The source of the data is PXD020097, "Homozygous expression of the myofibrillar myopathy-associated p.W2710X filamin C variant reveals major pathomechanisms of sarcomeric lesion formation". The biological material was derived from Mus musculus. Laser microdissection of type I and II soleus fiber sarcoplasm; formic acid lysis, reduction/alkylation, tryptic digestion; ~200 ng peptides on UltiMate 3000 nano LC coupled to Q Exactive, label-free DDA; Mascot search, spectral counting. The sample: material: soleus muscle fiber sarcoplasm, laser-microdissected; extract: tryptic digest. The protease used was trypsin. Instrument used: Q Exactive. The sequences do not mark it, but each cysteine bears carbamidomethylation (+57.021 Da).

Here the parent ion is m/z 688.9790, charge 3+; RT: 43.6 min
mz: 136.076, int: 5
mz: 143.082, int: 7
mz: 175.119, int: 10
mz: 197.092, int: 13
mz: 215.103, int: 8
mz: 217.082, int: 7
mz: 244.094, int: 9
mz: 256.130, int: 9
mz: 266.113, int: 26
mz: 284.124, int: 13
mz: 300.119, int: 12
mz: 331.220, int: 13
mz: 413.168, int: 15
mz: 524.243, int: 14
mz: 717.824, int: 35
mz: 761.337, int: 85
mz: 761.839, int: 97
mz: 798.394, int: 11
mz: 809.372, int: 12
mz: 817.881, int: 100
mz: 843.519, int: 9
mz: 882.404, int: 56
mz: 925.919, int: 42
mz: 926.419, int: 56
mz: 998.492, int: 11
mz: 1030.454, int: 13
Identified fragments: 175.119 -> y1 +R, 331.220 -> y2 +R, 524.243 -> y8^2, 717.824 -> y11^2 +CQV, 761.337 -> y12^2 +S, 817.881 -> y13^2 +L, 882.404 -> y14^2 +E, 925.919 -> y15^2 +S, 215.103 -> b2 +(ac)-AT, 1030.454 -> y8-NH3, 809.372 -> y13-NH3^2, 197.092 -> b2-H2O, 284.124 -> b3-H2O, 413.168 -> b4-H2O, 217.082 -> int. SE, 244.094 -> int. EN, 761.839 -> y12^2+i, 926.419 -> y15^2+i
Peptide call: (ac)-ATSELSCQVSEENQERR
How sure: confident
Monoisotopic mass: 2063.9178 Da
Backbone bonds with an ion: 8 of 16
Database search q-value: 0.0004
Measured neutral mass: 2063.915 Da
Order taken from the database: A1-T2, C7-V9, S10-E15